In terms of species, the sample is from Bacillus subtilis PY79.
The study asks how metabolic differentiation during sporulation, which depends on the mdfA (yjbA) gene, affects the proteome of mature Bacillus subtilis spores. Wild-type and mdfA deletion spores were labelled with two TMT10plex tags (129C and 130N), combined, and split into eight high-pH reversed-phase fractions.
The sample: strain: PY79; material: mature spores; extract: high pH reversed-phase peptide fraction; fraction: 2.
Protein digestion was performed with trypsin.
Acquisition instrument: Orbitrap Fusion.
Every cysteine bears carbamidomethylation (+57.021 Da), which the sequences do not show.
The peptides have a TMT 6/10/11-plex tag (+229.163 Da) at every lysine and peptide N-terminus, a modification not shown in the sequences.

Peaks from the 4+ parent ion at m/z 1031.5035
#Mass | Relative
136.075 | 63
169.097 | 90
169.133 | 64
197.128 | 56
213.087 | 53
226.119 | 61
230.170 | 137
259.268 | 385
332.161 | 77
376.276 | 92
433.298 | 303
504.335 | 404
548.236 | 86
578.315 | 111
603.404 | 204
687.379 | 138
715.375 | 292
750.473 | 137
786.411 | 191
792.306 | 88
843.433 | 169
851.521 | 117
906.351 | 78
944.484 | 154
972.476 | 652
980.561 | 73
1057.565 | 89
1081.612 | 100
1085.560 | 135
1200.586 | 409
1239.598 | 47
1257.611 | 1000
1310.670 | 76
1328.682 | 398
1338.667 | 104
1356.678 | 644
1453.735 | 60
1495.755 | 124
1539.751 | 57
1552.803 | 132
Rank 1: GQYHAGEIDGVPVPAYTDEDNVAPDSN(+0.98)TETFVAGK [likely]; alternatively GQYHAGEIDGVPVPAYTDEDNVAPDSNTETFVAGK as its M+1 isotope [long shot]; alternatively GQYHAGEIDGVPVPAYTDEDN(+0.98)VAPDSNTETFVAGK [long shot]
Taxon: Bacillus subtilis; Neutral mass: 4121.985 Da
Fragment annotation (top candidate):
b10: 1257.611
b7: 972.476
b11: 1356.678
b9: 1200.586
y3: 504.335
a11: 1328.682
y2: 433.298
b4: 715.375
y4: 603.404
b5: 786.411
b6: 843.433
a7: 944.484
a4: 687.379
cleaved tag: 230.170
y5: 750.473
b8: 1085.560
b13: 1552.803
y12: 1495.755
y6: 851.521
b3: 578.315
b11-H2O: 1338.667
y8: 1081.612
y1: 376.276
internal-PA: 169.097
a8: 1057.565
internal-PAYTD: 548.236
internal-PAY: 332.161
y7: 980.561
internal-VP-CO: 169.133
Imm-Y: 136.075
b12: 1453.735
internal-VP: 197.128
internal-PD: 213.087
b10-H2O: 1239.598